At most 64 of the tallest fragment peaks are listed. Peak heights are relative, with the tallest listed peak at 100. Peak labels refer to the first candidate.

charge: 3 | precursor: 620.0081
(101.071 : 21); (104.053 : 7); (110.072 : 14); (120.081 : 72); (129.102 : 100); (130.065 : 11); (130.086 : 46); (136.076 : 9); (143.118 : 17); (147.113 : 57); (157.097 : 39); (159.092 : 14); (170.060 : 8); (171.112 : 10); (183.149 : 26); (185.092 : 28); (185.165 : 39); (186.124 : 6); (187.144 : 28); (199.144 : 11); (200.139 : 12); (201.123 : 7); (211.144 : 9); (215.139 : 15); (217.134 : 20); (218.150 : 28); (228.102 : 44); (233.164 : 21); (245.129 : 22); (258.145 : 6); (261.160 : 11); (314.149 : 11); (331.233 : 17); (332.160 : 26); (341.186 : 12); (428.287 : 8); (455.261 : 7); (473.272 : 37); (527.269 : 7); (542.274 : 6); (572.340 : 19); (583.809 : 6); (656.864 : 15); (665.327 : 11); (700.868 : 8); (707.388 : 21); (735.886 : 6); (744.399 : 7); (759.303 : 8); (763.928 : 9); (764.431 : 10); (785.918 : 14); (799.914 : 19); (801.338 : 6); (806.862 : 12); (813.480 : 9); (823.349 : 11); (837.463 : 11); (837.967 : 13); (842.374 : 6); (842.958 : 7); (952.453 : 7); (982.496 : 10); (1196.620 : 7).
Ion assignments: 120.081: Imm-F, 129.102: y1-H2O+, 130.086: y1-NH3+, 147.113: y1+, 157.097: a2+, 185.092: b2+, 200.139: y2-H2O+, 201.123: y2-NH3+, 218.150: y2+, 314.149: b3-H2O+, 331.233: y3+, 332.160: b3+, 656.864: y12++, 707.388: y13++, 763.928: y14++, 764.431: y14++ M+1, 837.463: y15++, 837.967: y15++ M+1
Top hit: SPFITPIGRKDEADLAK - high
Molecular formula: C83H136N22O26
Protein: ATP-dependent RNA helicase DHX29 (Dhx29, Q6PGC1)
Protein positions: 1108-1124
Observed mass: 1857.002 Da
Order not shown by the fragments: S1-P2, P6-D14

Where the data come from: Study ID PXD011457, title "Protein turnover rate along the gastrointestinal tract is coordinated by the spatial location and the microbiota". The sample is from Mus musculus. Sample details: fraction: SAX fraction pH 11. Digestion was done with trypsin. Fragmentation was done with HCD.